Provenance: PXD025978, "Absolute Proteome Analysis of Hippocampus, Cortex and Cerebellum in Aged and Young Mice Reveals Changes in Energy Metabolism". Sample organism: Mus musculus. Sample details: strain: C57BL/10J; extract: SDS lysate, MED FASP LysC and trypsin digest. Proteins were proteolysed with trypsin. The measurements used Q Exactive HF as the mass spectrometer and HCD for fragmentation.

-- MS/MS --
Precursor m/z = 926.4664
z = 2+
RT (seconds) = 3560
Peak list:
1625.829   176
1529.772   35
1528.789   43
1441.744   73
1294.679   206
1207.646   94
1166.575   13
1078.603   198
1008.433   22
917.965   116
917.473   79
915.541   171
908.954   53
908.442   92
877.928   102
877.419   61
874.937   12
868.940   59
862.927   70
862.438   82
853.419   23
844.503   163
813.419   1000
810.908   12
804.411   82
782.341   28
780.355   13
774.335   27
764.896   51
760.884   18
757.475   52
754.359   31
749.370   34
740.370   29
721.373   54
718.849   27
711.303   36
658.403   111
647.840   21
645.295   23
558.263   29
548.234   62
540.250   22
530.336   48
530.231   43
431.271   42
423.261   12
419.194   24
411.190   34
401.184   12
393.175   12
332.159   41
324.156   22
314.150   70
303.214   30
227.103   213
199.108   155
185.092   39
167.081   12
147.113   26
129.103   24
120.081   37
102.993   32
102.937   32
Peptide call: PEPSFSEYASVQVQRK
Conf.: near certain, 99%
Lower-ranked matches: n/a
PTMs: none
Precursor error: +1.1 ppm
Bonds covered: 15 of 15
Order not fixed by the main ion series: none
Annotated peaks: 120.081 -> imm(F) | 129.103 -> y1-18 | 147.113 -> y1 | 167.081 -> PS-18 internal | 185.092 -> PS internal | 199.108 -> a2 | 227.103 -> b2 | 303.214 -> y2 | 314.150 -> PSF-18 internal | 324.156 -> b3 | 332.159 -> PSF internal | 393.175 -> b4-18 | 411.190 -> b4 | 419.194 -> PSFS internal | 431.271 -> y3 | 530.336 -> y4 | 540.250 -> b5-18 | 548.234 -> PSFSE internal | 558.263 -> b5 | 645.295 -> b6 | 647.840 -> y11(2+) | 658.403 -> y5 | 711.303 -> PSFSEY internal | 721.373 -> y12(2+) | 757.475 -> y6 | 764.896 -> y13(2+) | 774.335 -> b7 | 804.411 -> y14-18(2+) | 813.419 -> y14(2+) | 844.503 -> y7 | 853.419 -> b15(2+) | 868.940 -> y15-18(2+) | 877.928 -> y15(2+) | 915.541 -> y8 | 917.473 -> parent-18(2+) | 917.965 -> parent-17(2+) | 1008.433 -> b9 | 1078.603 -> y9 | 1207.646 -> y10 | 1294.679 -> y11 | 1441.744 -> y12 | 1528.789 -> y13 | 1625.829 -> y14